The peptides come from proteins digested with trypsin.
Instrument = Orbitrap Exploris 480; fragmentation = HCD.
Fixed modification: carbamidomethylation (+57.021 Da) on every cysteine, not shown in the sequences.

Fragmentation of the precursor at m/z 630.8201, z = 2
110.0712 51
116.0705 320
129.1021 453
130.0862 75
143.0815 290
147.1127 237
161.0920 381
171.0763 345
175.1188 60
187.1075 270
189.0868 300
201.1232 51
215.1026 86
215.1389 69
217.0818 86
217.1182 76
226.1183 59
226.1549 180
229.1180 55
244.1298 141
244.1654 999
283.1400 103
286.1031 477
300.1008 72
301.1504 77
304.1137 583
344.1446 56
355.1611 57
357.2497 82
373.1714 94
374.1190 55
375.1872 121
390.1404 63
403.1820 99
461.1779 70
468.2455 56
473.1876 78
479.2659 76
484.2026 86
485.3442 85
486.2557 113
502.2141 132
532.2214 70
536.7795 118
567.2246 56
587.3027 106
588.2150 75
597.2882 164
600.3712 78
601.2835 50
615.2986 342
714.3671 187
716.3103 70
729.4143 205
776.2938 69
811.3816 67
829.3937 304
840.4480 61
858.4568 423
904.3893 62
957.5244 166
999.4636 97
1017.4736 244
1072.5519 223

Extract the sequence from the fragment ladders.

The 2+ precursor at m/z 630.8201 corresponds to a neutral mass of 1259.626 Da.

Start at 19.018 (water plus a proton) and follow the y series from the C-terminus:
y1 147.1127: +128.0949 = K
y2 244.1654: +97.0527 = P
y3 357.2497: +113.0843 = L/I
y4 485.3442: +128.0945 = K
y5 600.3712: +115.0270 = D
y6 729.4143: +129.0431 = E
y7 858.4568: +129.0425 = E
y8 957.5244: +99.0676 = V
y9 1072.5519: +115.0275 = D
From the last y ion up to MH+: 188.08 = a gap (could be G + M, or S + T, in either order)

With a proton (1.007) as the starting point, the b ladder from the N-terminus reads:
b2 189.0868: +188.0795 = a gap (could be G + M, or S + T, in either order)
b3 304.1137: +115.0269 = D
b4 403.1820: +99.0683 = V
b5 532.2214: +129.0394 = E
b7 776.2938: +244.0724 = a gap (could be D + E, or M(+15.99) + P, in either order)
b8 904.3893: +128.0955 = K
b9 1017.4736: +113.0843 = L/I
Interval from the last b ion to the full peptide (MH+ less H2O): 225.15 = a gap (could be K + P, in either order)

These steps get as far as (188.0795 Da)DVEEDKLPK, leaving the gaps open. I and L are not distinguished.

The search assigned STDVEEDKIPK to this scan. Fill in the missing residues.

188.0795 = ST (calculated 188.080)
Whole peptide: calculated 1259.625 Da, measured 1259.626.

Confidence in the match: 99%
Identified fragments:
m/z 147.1127: y1 +K
m/z 244.1654: y2 +P
m/z 357.2497: y3 +I
m/z 485.3442: y4 +K
m/z 600.3712: y5 +D
m/z 729.4143: y6 +E
m/z 858.4568: y7 +E
m/z 957.5244: y8 +V
m/z 479.2659: y8^2+
m/z 1072.5519: y9 +D
m/z 536.7795: y9^2+
m/z 587.3027: y10^2+ +T
m/z 189.0868: b2 +ST
m/z 304.1137: b3 +D
m/z 403.1820: b4 +V
m/z 532.2214: b5 +E
m/z 776.2938: b7 +ED
m/z 904.3893: b8 +K
m/z 1017.4736: b9 +I
m/z 129.1021: y1-H2O
m/z 130.0862: y1-NH3
m/z 226.1549: y2-H2O
m/z 840.4480: y7-H2O
m/z 171.0763: b2-H2O
m/z 286.1031: b3-H2O
m/z 999.4636: b9-H2O
m/z 161.0920: a2
m/z 375.1872: a4
m/z 187.1075: int(DV-CO)
m/z 201.1232: int(VE-CO)
m/z 215.1026: int(DV)
m/z 217.0818: int(TD)
m/z 229.1180: int(VE)
m/z 244.1298: int(DK)
m/z 344.1446: int(DVE)
m/z 355.1611: int(EDK-H2O)
m/z 373.1714: int(EDK)
m/z 374.1190: int(EED)
m/z 473.1876: int(DVEE)
m/z 486.2557: int(EDKI)
m/z 502.2141: int(EEDK)